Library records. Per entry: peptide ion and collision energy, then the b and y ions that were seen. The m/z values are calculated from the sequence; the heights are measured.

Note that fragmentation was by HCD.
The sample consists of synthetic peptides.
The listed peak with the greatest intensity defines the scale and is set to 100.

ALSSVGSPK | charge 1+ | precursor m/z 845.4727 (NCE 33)
    147.113 10 y1
    185.128 15 b2
    244.166 100 y2
    272.160 12 b3
    331.198 42 y3
    359.193 8 b4
    388.219 59 y4
    458.261 5 b5
    487.287 26 y5
    515.282 7 b6
    574.320 30 y6
    602.314 13 b7
    661.352 29 y7
    774.436 5 y8

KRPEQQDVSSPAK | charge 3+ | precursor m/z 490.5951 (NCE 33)
    147.113 37 y1
    218.150 13 y2
    256.153 7 b4^2
    285.203 16 b2
    315.203 88 y3
    320.182 22 b5^2
    384.212 19 b6^2
    402.235 29 y4
    441.725 57 b7^2
    489.267 100 y5
    491.259 27 b8^2
    511.299 19 b4
    534.775 5 b9^2
    578.291 14 b10^2
    588.335 51 y6
    593.291 12 y11^2
    626.818 3 b11^2
    639.357 26 b5
    662.336 9 b12^2
    671.341 12 y12^2
    703.362 74 y7
    767.416 5 b6
    831.421 17 y8
    882.443 16 b7
    981.511 2 b8
    1155.575 3 b10

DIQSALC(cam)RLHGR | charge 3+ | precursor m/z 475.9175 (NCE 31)
    175.119 4 y1
    229.118 6 b2
    232.140 2 y2
    319.696 1 y5^2
    357.177 1 b3
    369.199 2 y3
    399.711 5 y6^2
    456.253 6 y7^2
    482.283 2 y4
    491.772 10 y8^2
    535.288 66 y9^2
    599.317 100 y10^2

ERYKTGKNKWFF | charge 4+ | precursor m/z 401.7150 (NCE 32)
    166.086 100 y1
    286.151 17 b2
    313.155 9 y2
    339.682 5 b5^2
    369.209 2 b9^3
    431.235 14 b10^3
    432.240 17 b7^2
    449.214 6 b3
    480.258 20 b11^3
    489.262 7 b8^2
    514.272 5 y8^2
    553.309 17 b9^2
    577.309 29 b4
    578.319 10 y9^2
    627.329 4 y4
    646.349 11 b10^2
    735.378 7 b6
    741.372 4 y5
    863.473 5 b7
    977.516 3 b8

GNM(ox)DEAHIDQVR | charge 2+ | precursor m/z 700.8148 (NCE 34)
    172.072 31 b2
    175.119 91 y1
    274.187 9 y2
    319.107 5 b3
    384.212 39 y6^2
    402.246 71 y3
    484.251 15 y8^2
    517.273 75 y4
    541.765 9 y9^2
    615.283 8 y10^2
    630.357 94 y5
    767.416 100 y6
    771.273 7 b7
    838.453 86 y7
    967.496 33 y8
    1082.522 48 y9

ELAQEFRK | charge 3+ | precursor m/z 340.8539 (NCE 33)
    147.113 13 y1
    225.645 8 y3^2
    243.134 1 b2
    290.166 2 y4^2
    303.214 18 y2
    314.171 3 b3
    354.195 9 y5^2
    389.714 28 y6^2
    446.256 1 y7^2
    450.282 63 y3
    579.325 100 y4
    707.383 18 y5
    718.341 4 b6
    778.421 7 y6

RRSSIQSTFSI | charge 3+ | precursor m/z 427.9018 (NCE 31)
    132.102 98 y1
    219.134 70 y2
    300.682 9 b5^2
    313.210 7 b2
    364.712 32 b6^2
    408.228 43 b7^2
    458.752 100 b8^2
    532.286 83 b9^2
    575.802 42 b10^2
    916.496 6 b8

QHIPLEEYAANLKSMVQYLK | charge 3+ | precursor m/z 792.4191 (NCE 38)
    147.113 49 y1
    260.197 31 y2
    266.125 100 b2
    276.163 4 y4^2
    379.209 94 b3
    423.260 21 y3
    551.319 19 y4
    650.387 14 y5
    683.382 3 y12^2
    718.388 3 b6
    781.428 16 y6
    847.431 9 b7
    868.460 42 y7
    996.555 25 y8
    999.024 5 y17^2
    1109.639 10 y9
    1223.682 11 y10
    1294.719 11 y11
    1365.756 13 y12

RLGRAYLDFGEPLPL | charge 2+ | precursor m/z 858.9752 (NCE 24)
    229.155 49 y2
    270.192 3 b2
    439.292 21 y4
    473.267 51 b8^2
    483.315 3 b4
    546.801 3 b9^2
    625.356 2 y6
    639.833 63 b11^2
    688.359 5 b12^2
    744.902 72 b13^2
    772.424 72 y7
    793.428 6 b14^2
    945.526 100 b8
    1149.616 3 b10
    1278.659 9 b11
    1488.796 6 b13

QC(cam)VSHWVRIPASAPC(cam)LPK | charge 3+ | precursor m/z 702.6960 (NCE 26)
    147.113 5 y1
    244.166 100 y2
    289.096 28 b2
    357.250 4 y3
    388.165 12 b3
    470.750 16 y9^2
    527.256 6 b8^2
    583.798 20 b9^2
    605.342 19 y11^2
    612.256 9 b5
    614.333 6 y5
    654.876 26 y12^2
    746.878 5 b13^2
    747.916 48 y13^2
    772.402 4 y7
    816.446 26 y14^2
    843.439 6 y8
    859.962 55 y15^2
    875.419 24 b15^2
    909.496 64 y16^2
    931.961 28 b16^2
    940.492 50 y9
    989.511 5 y17^2
    1053.576 4 y10
    1166.589 4 b9
    1492.748 3 b13